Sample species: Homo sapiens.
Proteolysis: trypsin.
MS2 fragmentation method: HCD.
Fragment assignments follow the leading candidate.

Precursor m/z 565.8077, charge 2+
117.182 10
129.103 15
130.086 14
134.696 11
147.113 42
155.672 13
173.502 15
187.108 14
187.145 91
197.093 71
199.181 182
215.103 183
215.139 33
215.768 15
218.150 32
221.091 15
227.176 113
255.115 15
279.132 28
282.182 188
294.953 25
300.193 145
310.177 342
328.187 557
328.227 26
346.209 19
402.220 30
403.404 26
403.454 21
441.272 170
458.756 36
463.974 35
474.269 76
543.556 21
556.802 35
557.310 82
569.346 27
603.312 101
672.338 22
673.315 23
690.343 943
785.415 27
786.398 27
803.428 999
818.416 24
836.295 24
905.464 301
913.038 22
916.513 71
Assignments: y(1)-H2O (129.10) | y(1)-NH3 (130.09) | y(1) (147.11) | a(2) (187.11) | internal-TI-CO (187.15) | b(2)-H2O (197.09) | internal-II-CO (199.18) | b(2) (215.10) | internal-TI (215.14) | y(2) (218.15) | internal-II (227.18) | a(3) (300.19) | b(3)-H2O (310.18) | b(3) (328.19) | internal-TII (328.23) | y(3) (346.21) | y(7)²⁺ (402.22) | b(4) (441.27) | y(8)²⁺ (458.76) | y(4) (474.27) | parent-H2O²⁺ (556.80) | y(5) (603.31) | y(6)-H2O (672.34) | y(6)-NH3 (673.32) | y(6) (690.34) | y(7)-NH3 (786.40) | y(7) (803.43) | y(8) (916.51)
Ranked matches:
1. [+42.0106]-ATIISEQQAK [very high, 99%]
Modified residues: acetylation on the N-terminus | Theoretical neutral mass: 1129.5979 Da | Precursor mass error: +2.6 ppm | Explained intensity: 82% | Cleavages seen: 8 of 9 | Stretches of unproven order: A1-T2